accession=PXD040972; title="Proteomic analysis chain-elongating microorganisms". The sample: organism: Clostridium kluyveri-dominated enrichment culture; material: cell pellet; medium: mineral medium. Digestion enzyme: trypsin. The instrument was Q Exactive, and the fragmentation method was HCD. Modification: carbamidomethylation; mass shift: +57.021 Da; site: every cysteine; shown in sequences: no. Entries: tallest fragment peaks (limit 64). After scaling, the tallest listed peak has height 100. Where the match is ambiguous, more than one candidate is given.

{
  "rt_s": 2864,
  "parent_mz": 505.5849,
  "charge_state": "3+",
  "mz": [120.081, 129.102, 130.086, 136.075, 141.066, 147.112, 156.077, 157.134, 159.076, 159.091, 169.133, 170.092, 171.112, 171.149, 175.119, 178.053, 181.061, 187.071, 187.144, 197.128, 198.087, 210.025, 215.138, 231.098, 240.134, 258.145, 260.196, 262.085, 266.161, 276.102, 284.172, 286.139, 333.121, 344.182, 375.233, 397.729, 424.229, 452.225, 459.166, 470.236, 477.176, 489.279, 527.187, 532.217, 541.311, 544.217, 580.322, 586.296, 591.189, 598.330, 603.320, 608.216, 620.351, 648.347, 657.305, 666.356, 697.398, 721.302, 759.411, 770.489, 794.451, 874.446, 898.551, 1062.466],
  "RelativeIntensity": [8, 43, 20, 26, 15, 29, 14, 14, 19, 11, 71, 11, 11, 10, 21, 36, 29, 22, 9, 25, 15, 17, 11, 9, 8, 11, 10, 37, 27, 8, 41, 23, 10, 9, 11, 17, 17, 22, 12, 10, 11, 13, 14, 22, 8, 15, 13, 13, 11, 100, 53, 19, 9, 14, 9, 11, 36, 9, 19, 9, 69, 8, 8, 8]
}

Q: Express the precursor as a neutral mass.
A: Computed: 1513.733 Da. Method: (m/z − 1.00728) × 3.

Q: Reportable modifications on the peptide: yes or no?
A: No.

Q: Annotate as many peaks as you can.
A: y1 +R = 175.119, y3 +TV = 375.233, y4 +N = 489.279, y5 +N = 603.320, y7 +GV = 759.411, b2 +AD = 187.071, b3 +V = 286.139, y5-NH3 = 586.296, a2 = 159.076, a3 = 258.145

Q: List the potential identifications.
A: ADVVADANGVNNTVR
Reliability: highly likely

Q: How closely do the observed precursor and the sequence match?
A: With a calculated m/z of 505.5901, the error comes to -10.3 ppm.

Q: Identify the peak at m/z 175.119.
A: The ion at m/z 175.119 is y1, corresponding to the last residue (R), charge 1+.

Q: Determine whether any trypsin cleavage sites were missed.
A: Missed sites: 0.

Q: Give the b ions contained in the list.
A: b2 and b3.